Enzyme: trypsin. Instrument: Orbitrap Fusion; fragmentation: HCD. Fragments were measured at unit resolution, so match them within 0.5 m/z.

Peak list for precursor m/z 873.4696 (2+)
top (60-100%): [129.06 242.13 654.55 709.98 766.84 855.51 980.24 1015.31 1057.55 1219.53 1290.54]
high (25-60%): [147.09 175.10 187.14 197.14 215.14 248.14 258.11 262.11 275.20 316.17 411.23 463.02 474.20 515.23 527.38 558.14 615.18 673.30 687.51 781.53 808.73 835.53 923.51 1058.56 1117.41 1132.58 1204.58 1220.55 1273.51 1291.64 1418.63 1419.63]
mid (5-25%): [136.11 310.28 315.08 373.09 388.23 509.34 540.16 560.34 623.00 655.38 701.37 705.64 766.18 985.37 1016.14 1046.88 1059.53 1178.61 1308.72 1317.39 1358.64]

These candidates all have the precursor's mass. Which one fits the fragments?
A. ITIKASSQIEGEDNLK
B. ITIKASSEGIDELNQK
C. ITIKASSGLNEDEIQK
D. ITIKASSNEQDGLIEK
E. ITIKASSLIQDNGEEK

Option C. The matched b and y ions number 10 for A, 13 for B, 16 for C, 11 for D and 10 for E.

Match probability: 99%
Assignments: 147.09 y1 +K; 275.20 y2 +Q; 388.23 y3 +I; 1132.58 y10; 1219.53 y11 +S; 1290.54 y12 +A; 1418.63 y13 +K; 709.98 y13^2; 215.14 b2 +IT; 527.38 b5 +IKA; 701.37 b7 +SS; 1358.64 b13; 129.06 y1-H2O; 197.14 b2-H2O; 310.28 b3-H2O; 509.34 b5-H2O; 187.14 a2; 1220.55 y11 isotope; 1291.64 y12 isotope; 1419.63 y13 isotope